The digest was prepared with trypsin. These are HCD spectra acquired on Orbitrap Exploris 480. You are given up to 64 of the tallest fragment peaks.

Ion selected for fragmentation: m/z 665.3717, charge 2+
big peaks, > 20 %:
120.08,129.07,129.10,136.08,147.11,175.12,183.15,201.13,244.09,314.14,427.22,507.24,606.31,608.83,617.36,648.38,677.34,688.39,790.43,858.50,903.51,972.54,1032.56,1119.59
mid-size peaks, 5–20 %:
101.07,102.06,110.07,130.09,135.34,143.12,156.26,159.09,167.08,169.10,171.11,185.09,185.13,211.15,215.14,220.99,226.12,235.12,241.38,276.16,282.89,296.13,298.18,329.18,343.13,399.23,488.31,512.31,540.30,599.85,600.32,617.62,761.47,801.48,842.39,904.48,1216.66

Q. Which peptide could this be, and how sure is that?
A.
1) LPSEILAVMSNR, probability 0.99

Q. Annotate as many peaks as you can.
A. {"E immonium": 102.06, "int AV-CO": 143.12, "int PS-H2O": 167.08, "int AV": 171.11, "y1": 175.12, "a2": 183.15, "int PS": 185.09, "int LA": 185.13, "b2": 211.15, "int PSE-H2O": 296.13, "b3": 298.18, "int PSE": 314.14, "a4": 399.23, "b4": 427.22, "y4": 507.24, "a5": 512.31, "b5": 540.30, "y5": 606.31, "y11^2": 608.83, "y6": 677.34, "y7": 790.43, "y8": 903.51, "y9": 1032.56, "y10": 1119.59, "y11": 1216.66}
Further peaks fit a co-eluting peptide: GADLNGLAELVEK/2 at m/z 664.86, with b2 129.07, y1 147.11, b3 244.09, y2 276.16, y5 617.36, y6 688.39, y7 801.48, y8 858.50, y9 972.54